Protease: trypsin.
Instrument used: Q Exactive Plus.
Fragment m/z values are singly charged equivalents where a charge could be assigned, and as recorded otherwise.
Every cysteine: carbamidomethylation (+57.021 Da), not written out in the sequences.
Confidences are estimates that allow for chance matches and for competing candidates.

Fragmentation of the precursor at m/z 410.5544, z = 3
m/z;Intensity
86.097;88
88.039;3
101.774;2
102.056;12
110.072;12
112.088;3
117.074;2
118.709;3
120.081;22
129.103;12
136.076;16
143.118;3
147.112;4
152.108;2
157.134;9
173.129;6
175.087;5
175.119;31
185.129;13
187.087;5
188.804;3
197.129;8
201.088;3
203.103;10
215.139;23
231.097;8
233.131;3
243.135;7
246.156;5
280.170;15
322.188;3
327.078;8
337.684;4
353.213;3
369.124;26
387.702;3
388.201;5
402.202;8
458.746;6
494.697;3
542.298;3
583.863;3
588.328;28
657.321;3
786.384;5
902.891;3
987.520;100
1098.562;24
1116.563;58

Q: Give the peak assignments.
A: 175.119: y_1+, 280.170: y_4++, 337.684: y_5++, 402.202: y_6++, 458.746: y_7++, 987.520: y_8+, 1116.563: y_9+, 243.135: b_2+, 542.298: y_4-NH3+, 1098.562: y_9-H2O+, 215.139: a_2+, 157.134: internal AL-CO, 185.129: internal AL, 201.088: internal EA, 86.097: immonium L/I, 88.039: immonium D, 102.056: immonium E, 112.088: immonium R-NH3

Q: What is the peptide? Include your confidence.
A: LEALEDEVRR 0.99

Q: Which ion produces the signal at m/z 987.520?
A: m/z 987.520: y_8+, the last 8 residues (ALEDEVRR), charge 1+.

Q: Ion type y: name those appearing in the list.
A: y1, y4, y5, y6, y7, y8 and y9.

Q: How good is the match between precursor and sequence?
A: Since the calculated m/z is 410.5543, the error works out to +0.2 ppm.